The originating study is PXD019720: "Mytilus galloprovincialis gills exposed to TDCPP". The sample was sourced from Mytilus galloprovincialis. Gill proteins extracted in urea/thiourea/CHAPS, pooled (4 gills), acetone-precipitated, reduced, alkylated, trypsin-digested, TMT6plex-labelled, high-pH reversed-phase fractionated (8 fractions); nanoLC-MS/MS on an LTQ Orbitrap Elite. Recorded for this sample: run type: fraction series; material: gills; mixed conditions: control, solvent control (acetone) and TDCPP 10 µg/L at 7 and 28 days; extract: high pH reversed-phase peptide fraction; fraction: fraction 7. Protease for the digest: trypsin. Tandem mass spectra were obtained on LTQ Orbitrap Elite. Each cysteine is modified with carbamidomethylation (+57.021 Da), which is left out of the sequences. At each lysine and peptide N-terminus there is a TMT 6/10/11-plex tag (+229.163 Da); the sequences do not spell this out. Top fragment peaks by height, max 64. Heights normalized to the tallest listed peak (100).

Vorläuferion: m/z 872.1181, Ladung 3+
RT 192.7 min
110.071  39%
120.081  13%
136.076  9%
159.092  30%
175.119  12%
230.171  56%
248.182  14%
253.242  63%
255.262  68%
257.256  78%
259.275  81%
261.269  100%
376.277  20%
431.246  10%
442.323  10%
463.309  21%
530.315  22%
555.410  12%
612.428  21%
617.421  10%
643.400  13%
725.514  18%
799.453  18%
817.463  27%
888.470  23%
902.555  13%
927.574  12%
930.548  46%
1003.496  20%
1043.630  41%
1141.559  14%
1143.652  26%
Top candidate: NSVISSLIWMNHDYFDSK
Match confidence: 0.99
Modifications: only the fixed ones; Formula: C113[13C]8H182N26[15N]2O34S; Mass error: +0.8 ppm; Explained intensity: 44%; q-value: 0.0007; Species: Mytilus galloprovincialis; Observed mass: 2613.332 Da
Fragment matches:
110.071  39% Imm-H
120.081  13% Imm-F
136.076  9% Imm-Y
159.092  30% Imm-W
175.119  12% ?
230.171  56% intact tag
248.182  14% ?
253.242  63% ?
255.262  68% ?
257.256  78% ?
259.275  81% ?
261.269  100% ?
376.277  20% y1
431.246  10% b2
442.323  10% ?
463.309  21% y2
530.315  22% b3
555.410  12% ?
612.428  21% ?
617.421  10% ?
643.400  13% b4
725.514  18% ?
799.453  18% b6-H2O
817.463  27% b6
888.470  23% y5
902.555  13% a7
927.574  12% ?
930.548  46% b7
1003.496  20% y6
1043.630  41% b8
1141.559  14% ?
1143.652  26% ?